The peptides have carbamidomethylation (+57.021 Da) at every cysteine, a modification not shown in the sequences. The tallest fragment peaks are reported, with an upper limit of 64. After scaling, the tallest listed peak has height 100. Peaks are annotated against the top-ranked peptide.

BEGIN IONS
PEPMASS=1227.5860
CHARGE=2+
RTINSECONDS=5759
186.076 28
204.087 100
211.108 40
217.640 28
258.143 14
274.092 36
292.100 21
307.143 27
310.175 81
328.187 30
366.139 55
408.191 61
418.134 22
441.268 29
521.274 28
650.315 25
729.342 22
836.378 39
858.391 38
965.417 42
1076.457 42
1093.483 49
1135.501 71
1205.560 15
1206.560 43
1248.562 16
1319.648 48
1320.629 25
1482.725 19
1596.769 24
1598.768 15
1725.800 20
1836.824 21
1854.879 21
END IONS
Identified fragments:
307.143	y2 +CK
408.191	y3 +T
521.274	y4 +I
650.315	y5 +E
836.378	y7 +GE
965.417	y8 +E
1093.483	y9 +Q
1206.560	y10 +I
1319.648	y11 +L
1482.725	y12 +Y
1596.769	y13 +N
1725.800	y14 +E
328.187	b3 +[Acetyl]-VSV
441.268	b4 +L
858.391	b7 +CQE
1135.501	b9 +NY
1076.457	y9-NH3
1836.824	y15-NH3
211.108	b2-H2O
310.175	b3-H2O
Candidates, best first:
1. [Acetyl]-VSVLCQENYLIQEGEEITCK (prob. 0.85)
Monoisotopic mass: 2453.1454 Da; Error: +4.9 ppm; Bonds covered: 14 of 19; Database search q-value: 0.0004; From protein: Complement factor H (CFH, P08603); Species: Homo sapiens; Observed mass: 2453.157 Da; Order not fixed by the main ion series: V1-V3, C5-Q6, G14-E15, C19-K20

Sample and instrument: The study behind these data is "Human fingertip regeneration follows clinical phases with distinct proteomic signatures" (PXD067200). Sample source (organism): Homo sapiens. Conditions of this sample: material: wound fluid; clinical group: fingertip amputation wound; treatment: silicone finger cap. Peptides were generated by digestion with trypsin. Measurements were performed with Q Exactive HF as the instrument.